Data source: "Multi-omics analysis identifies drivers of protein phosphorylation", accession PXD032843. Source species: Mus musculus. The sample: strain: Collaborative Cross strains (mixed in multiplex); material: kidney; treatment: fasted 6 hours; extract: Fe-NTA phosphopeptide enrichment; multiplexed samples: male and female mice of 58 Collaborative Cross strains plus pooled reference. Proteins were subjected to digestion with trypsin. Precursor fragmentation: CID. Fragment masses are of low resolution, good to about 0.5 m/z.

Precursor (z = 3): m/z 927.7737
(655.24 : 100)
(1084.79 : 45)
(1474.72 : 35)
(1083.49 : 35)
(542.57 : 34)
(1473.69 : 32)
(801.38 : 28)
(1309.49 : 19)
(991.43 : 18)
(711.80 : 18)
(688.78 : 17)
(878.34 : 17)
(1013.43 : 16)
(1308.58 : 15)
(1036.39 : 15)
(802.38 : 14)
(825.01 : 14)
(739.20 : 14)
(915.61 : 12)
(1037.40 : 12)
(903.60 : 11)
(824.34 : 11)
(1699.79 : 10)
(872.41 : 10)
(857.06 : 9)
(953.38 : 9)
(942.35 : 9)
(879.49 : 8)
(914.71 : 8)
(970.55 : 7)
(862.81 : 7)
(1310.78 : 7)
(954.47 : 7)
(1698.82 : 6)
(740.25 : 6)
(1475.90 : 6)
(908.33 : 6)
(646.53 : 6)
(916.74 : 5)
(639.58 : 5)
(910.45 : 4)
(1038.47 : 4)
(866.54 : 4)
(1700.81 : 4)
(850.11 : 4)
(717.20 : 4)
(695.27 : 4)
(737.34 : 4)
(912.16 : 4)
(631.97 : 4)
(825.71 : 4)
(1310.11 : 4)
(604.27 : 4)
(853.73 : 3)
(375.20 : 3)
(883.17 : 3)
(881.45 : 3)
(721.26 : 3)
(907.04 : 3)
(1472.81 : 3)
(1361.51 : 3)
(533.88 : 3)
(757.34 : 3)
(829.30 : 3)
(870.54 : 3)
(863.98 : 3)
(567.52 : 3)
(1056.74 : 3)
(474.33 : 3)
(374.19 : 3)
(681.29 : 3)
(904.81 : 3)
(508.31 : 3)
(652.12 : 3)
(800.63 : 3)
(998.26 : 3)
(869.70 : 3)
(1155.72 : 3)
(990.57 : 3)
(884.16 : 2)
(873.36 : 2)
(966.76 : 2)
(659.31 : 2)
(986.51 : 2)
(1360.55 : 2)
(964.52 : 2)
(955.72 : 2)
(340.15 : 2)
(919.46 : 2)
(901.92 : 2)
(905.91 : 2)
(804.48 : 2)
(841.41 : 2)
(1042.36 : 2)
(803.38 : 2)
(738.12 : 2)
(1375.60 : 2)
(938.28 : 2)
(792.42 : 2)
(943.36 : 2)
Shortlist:
1. [TMTpro]-S[Phospho]PTSPVT[Phospho]PELPQPNAPTEVEAR - 85%
2. [TMTpro]-SPTS[Phospho]PVT[Phospho]PELPQPNAPTEVEAR - 10%
Same sequence; the site is what is uncertain.
Mods: a TMTpro tag on the N-terminus, phosphorylation on S1 and phosphorylation on T7 | Formula: C108[13C]7H188N28[15N]2O45P2 | Monoisotopic mass: 2780.2996 Da | Error: -0.1 ppm | Share of listed intensity explained: 55% | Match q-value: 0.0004 | Taxon: Mus musculus | Observed mass: 2780.299 Da | Residues the ladder does not order: S1-S4, P5-V6, P8-E9, P11-Q12, P16-E18, E20-R22
Fragment ions for the first candidate:
  375.20 y(3)
  474.33 y(4)
  801.38 y(7)
  872.41 y(8)
  986.51 y(9)
  1083.49 y(10)
  542.57 y(10)++
  1308.58 y(12)
  655.24 y(12)++
  711.80 y(13)++
  824.34 y(15)++
  1013.43 y(18)++
  757.34 b(4)
  953.38 b(6)
  1360.55 b(9)
  1473.69 b(10)
  1698.82 b(12)
  991.43 b(15)++
  915.61 y(17)-H3PO4++
  659.31 b(4)-H3PO4
  1036.39 b(7)-H3PO4
  1375.60 b(10)-H3PO4
  942.35 b(15)-H3PO4++
  990.57 b(16)-H3PO4++
  802.38 y(7) iso1
  873.36 y(8) iso1
  954.47 b(6) iso1
  1037.40 b(7)-H3PO4 iso1
  1474.72 b(10) iso1